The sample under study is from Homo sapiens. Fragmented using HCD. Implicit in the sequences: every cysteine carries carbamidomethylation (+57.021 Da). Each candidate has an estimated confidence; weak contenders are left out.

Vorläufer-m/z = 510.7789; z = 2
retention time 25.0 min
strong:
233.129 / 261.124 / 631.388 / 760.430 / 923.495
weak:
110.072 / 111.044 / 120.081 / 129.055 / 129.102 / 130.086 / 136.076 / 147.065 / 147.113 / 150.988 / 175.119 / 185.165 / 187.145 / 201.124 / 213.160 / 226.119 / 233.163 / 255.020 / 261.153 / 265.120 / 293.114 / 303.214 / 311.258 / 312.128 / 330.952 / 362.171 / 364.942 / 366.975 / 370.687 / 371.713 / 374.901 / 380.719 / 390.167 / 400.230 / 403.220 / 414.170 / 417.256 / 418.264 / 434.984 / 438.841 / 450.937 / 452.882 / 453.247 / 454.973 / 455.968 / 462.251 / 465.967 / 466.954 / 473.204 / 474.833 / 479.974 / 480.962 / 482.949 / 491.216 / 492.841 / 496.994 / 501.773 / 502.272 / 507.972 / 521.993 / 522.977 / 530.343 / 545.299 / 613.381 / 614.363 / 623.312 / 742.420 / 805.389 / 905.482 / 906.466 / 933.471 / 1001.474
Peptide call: PYETLNKR 0.99
Elemental formula: C45H73N13O14
Error: +3.2 ppm
Matched intensity: 74%
Cleavages seen: 7 of 7
Source protein: E3 ubiquitin-protein transferase MAEA (MAEA, Q7L5Y9)
Organism: Homo sapiens
Order not shown by the fragments: none
Annotation: 136.08 is immonium Y; 175.12 is y1; 233.13 is a2; 261.12 is b2; 265.12 is YE-CO internal; 293.11 is YE internal; 303.21 is y2; 362.17 is a3; 371.71 is y6-H2O^2; 380.72 is y6^2; 390.17 is b3; 400.23 is y3-NH3; 417.26 is y3; 453.25 is y7-H2O^2; 462.25 is y7^2; 473.20 is b4-H2O; 491.22 is b4; 501.77 is p-H2O^2; 502.27 is p-H2O^2 isotope; 530.34 is y4; 613.38 is y5-H2O; 614.36 is y5-NH3; 631.39 is y5; 742.42 is y6-H2O; 760.43 is y6; 905.48 is y7-H2O; 906.47 is y7-NH3; 923.50 is y7